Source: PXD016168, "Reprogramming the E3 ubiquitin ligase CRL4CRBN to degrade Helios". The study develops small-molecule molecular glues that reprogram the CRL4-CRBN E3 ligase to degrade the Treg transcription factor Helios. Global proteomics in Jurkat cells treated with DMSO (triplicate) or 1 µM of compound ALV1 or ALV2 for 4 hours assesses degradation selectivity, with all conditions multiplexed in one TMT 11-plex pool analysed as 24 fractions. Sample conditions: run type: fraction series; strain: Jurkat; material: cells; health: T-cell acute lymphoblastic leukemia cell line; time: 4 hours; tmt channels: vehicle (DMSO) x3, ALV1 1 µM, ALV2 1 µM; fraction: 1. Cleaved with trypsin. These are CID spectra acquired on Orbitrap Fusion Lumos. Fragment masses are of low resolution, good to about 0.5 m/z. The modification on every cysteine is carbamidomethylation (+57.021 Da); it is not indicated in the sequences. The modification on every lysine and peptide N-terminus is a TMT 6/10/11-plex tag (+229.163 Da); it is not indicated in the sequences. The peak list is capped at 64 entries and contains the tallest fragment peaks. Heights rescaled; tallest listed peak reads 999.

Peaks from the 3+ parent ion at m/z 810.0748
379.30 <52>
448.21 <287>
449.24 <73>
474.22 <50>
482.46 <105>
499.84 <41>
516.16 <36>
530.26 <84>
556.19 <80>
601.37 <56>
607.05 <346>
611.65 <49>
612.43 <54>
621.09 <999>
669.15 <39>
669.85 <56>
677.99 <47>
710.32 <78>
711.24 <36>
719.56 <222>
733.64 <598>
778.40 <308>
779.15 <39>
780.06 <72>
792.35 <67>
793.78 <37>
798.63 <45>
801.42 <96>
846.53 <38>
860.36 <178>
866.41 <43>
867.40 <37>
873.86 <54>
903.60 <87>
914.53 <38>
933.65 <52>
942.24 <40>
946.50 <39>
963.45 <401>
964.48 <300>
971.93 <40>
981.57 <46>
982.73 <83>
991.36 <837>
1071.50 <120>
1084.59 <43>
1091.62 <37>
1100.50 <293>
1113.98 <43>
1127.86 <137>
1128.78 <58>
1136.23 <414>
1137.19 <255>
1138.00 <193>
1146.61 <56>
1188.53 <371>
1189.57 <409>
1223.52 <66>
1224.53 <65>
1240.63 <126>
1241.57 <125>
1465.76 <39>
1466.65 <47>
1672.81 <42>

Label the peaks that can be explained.
379.30 is b4 2+, 448.21 is y3, 449.24 is y3 M+1, 482.46 is y8 2+, 499.84 is b7 2+, 556.19 is b8 2+, 601.37 is b3, 621.09 is b9 2+, 710.32 is y5, 711.24 is y5 M+1, 733.64 is b11 2+, 792.35 is y6-NH3, 801.42 is b13-H2O 2+, 860.36 is b14 2+, 866.41 is y7, 914.53 is y16 2+, 933.65 is b15 2+, 946.50 is y8-NH3, 963.45 is y8, 964.48 is y8 M+1, 991.36 is b16 2+, 1071.50 is b17 2+, 1091.62 is y9, 1127.86 is b18 2+, 1188.53 is y10, 1240.63 is b9, 1465.76 is b11

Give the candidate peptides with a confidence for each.
PCNRPSGLEPQPGVFDCLR
Reliability: very high

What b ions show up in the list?
b3, b4, b7, b8, b9, b11, b14, b15, b16, b17 and b18.